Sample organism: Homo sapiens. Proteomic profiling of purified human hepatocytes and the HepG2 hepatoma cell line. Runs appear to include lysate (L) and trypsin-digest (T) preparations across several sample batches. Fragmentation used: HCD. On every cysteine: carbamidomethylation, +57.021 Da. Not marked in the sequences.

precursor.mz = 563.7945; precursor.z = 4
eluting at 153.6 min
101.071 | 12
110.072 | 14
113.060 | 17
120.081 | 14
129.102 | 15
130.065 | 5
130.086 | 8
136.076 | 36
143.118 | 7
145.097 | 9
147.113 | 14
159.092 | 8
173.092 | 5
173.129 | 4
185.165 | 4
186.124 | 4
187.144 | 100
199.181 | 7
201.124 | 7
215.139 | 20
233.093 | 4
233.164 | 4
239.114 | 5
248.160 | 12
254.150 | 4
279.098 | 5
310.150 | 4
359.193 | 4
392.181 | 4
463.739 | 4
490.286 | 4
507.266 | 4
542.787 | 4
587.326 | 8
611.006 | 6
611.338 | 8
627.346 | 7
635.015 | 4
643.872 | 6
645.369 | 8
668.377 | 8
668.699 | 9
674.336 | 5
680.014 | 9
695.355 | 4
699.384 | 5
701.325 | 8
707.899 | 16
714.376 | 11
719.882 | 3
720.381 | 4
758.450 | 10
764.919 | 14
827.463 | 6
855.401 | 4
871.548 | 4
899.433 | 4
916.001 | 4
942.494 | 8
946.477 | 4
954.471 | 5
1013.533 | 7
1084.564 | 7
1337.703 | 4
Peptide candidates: {"TLYDIAHTPGVAADLSHIETK": "secure"}
Modified residues: none
Elemental formula: C100H158N26O33
Mass error: +0.2 ppm
Bond coverage: 12 of 20
From protein: Malate dehydrogenase, mitochondrial (MDH2, P40926)
Position in protein: 54-74
Peak identities: 147.113 [y1+]; 248.160 [y2+]; 490.286 [y4+]; 627.346 [y5+]; 714.376 [y6+]; 827.463 [y7+]; 942.494 [y8+]; 1013.533 [y9+]; 507.266 [y9++]; 1084.564 [y10+]; 542.787 [y10++]; 1337.703 [y13+]; 719.882 [y14++]; 680.014 [y19+++]; 215.139 [b2+]; 129.102 [y1-H2O+]; 130.086 [y1-NH3+]; 359.193 [y3-H2O+]; 187.144 [a2+]; 173.129 [LS-CO internal]; 201.124 [LS internal]; 239.114 [HT internal]; 254.150 [PGV internal]; 279.098 [YD internal]; 310.150 [AHT internal]; 392.181 [LYD internal]; 110.072 [Imm-H]; 136.076 [Imm-Y]; 720.381 [y14++ isotope]